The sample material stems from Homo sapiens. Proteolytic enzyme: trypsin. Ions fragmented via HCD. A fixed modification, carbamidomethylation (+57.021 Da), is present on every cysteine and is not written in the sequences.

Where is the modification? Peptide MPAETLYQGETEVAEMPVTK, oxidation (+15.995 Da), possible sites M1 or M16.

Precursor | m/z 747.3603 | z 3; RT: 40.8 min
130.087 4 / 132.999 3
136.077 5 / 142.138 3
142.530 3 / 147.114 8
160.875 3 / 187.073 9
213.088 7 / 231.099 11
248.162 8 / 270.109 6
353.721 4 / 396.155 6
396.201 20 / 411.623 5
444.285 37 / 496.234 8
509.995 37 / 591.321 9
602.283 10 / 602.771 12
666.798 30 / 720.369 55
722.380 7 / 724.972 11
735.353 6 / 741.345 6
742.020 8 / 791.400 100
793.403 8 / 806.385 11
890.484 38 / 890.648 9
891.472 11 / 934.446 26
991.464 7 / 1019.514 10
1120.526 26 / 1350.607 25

So it is M16: MPAETLYQGETEVAEM(ox)PVTK. Supporting ion data: y6 at 720.369, y7 at 791.400 and y8 at 890.484. Fit: M16, not M1.

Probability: 0.99
Peak labels: y1-17 (130.087) | imm Y (136.077) | y1 (147.114) | internal-GE (187.073) | internal-ET-18 (213.088) | internal-ET (231.099) | y2 (248.162) | y7^2 (396.201) | y4 (444.285) | y5 (591.321) | y6 (720.369) | precursor-18^3 (741.345) | y7 (791.400) | b7 (806.385) | y8 (890.484) | b8 (934.446) | b9 (991.464) | y9 (1019.514) | b10 (1120.526) | b12 (1350.607)